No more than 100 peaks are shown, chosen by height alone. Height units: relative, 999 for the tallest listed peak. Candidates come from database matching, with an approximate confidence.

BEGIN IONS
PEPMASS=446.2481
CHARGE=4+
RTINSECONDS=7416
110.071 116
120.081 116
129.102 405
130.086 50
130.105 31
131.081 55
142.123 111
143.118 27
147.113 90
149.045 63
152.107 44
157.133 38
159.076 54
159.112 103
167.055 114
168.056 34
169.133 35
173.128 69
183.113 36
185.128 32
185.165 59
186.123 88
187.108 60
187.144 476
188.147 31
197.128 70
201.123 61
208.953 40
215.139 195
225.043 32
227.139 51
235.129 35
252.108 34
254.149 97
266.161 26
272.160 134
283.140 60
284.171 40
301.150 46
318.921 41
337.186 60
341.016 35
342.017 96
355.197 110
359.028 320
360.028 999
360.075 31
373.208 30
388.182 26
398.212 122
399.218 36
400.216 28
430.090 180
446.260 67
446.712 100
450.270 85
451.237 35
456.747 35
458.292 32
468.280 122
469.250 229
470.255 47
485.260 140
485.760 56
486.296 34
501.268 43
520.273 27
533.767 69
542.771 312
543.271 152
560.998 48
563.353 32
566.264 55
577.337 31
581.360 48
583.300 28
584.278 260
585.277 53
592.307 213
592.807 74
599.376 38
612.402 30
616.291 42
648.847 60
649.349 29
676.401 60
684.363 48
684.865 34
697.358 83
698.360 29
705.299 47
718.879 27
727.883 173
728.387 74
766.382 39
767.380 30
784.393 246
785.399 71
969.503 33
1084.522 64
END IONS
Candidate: LTLSALVDGKSIN(deam)AGGHK (almost certain)
Modifications: deamidation on N13 | Molecular formula: C77H132N22O26 | Theoretical neutral mass: 1780.9683 Da | Error: -2.8 ppm | Share of listed intensity explained: 60% | Bond coverage: 15 of 17 | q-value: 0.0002 | Observed mass: 1780.963 Da
Peak identities:
* 147.11 = y(1)
* 284.17 = y(2)
* 398.21 = y(4)
* 469.25 = y(5)
* 235.13 = y(5)²⁺
* 584.28 = y(6)
* 697.36 = y(7)
* 784.39 = y(8)
* 456.75 = y(9)²⁺
* 969.50 = y(10)
* 485.26 = y(10)²⁺
* 542.77 = y(11)²⁺
* 592.31 = y(12)²⁺
* 648.85 = y(13)²⁺
* 684.36 = y(14)²⁺
* 727.88 = y(15)²⁺
* 215.14 = b(2)
* 486.30 = b(5)
* 599.38 = b(6)
* 129.10 = y(1)-H2O
* 130.09 = y(1)-NH3
* 266.16 = y(2)-H2O
* 766.38 = y(8)-H2O
* 533.77 = y(11)-H2O²⁺
* 583.30 = y(12)-H2O²⁺
* 718.88 = y(15)-H2O²⁺
* 197.13 = b(2)-H2O
* 468.28 = b(5)-H2O
* 581.36 = b(6)-H2O
* 187.14 = a(2)
* 131.08 = int(SA-CO)
* 157.13 = int(AL-CO)
* 159.08 = int(SA)
* 173.13 = int(LS-CO)
* 183.11 = int(LS-H2O)
* 185.13 = int(AL)
* 186.12 = int(GK)
* 201.12 = int(LS)
* 252.11 = int(GGH)
* 254.15 = int(LSA-H2O)
* 272.16 = int(LSA)
* 301.15 = int(DGK)
* 373.21 = int(TLSA)
* 388.18 = int(DGKS)
* 400.22 = int(VDGK)
* 110.07 = immonium H
* 130.11 = y(1)-H2O isotope
* 188.15 = a(2) isotope
* 399.22 = y(4) isotope
* 470.26 = y(5) isotope
* 485.76 = y(10)²⁺ isotope
* 543.27 = y(11)²⁺ isotope
* 585.28 = y(6) isotope
* 592.81 = y(12)²⁺ isotope
* 649.35 = y(13)²⁺ isotope
* 684.87 = y(14)²⁺ isotope
* 698.36 = y(7) isotope
* 728.39 = y(15)²⁺ isotope
* 767.38 = y(8)-H2O isotope
* 785.40 = y(8) isotope

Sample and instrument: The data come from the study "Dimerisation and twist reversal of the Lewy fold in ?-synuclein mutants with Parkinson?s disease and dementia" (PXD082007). The analysed material came from Homo sapiens. Conditions of this sample: material: brain; extract: sarkosyl-insoluble fraction; method: label-free LC-MS/MS, Q Exactive Plus. The protein sample was treated with trypsin for digestion. The technique used to fragment the peptides was HCD.